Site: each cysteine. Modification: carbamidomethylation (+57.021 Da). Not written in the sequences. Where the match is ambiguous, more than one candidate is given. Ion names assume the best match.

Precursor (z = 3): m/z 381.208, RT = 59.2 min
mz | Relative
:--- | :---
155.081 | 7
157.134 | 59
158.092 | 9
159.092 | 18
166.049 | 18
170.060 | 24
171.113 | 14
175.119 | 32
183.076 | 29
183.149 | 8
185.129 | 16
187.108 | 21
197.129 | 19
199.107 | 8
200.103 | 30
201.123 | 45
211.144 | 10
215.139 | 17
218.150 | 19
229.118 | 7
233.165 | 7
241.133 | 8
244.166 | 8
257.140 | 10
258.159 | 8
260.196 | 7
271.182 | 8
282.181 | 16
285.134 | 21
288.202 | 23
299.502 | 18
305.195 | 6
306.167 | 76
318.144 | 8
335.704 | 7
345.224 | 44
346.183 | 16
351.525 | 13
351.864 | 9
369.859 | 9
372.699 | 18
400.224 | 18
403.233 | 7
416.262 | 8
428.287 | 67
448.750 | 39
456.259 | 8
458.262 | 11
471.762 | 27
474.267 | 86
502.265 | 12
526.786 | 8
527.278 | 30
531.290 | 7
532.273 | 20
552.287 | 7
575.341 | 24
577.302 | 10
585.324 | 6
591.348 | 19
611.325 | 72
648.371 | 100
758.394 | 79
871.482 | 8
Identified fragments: int AI-CO at 157.134, y1-NH3 at 158.092, int GL at 171.113, y1 at 175.119, b2-NH3 at 183.076, int AI at 185.129, b2 at 200.103, int FH-CO at 257.140, int FH at 285.134, y2 at 288.202, y5++ at 306.167, y3 at 345.224, y4-H2O at 456.259, y8++ at 471.762, y4 at 474.267, y9-H2O++ at 526.786, y9-NH3++ at 527.278, b5 at 531.290, y5 at 611.325, y6 at 758.394, y7 at 871.482
Peptide: AQAIFHEGLR, 99%
Chemical formula: C51H80N16O14
Bonds covered: 8 of 9
Protein match: Chaperonin GroEL (groEL, O67943)
Taxon: Aquifex aeolicus
Measured neutral mass: 1140.602 Da

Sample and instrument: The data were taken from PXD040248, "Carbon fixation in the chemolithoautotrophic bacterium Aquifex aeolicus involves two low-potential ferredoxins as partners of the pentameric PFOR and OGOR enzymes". The sample analysed here came from Aquifex aeolicus. Sample conditions: strain: VF5; material: cells; medium: SME mineral medium with thiosulfate under H2/CO2; time: late exponential phase; extract: total protein extract (5% SDS), S-Trap digestion. Digest: trypsin. Setup: Q Exactive, HCD.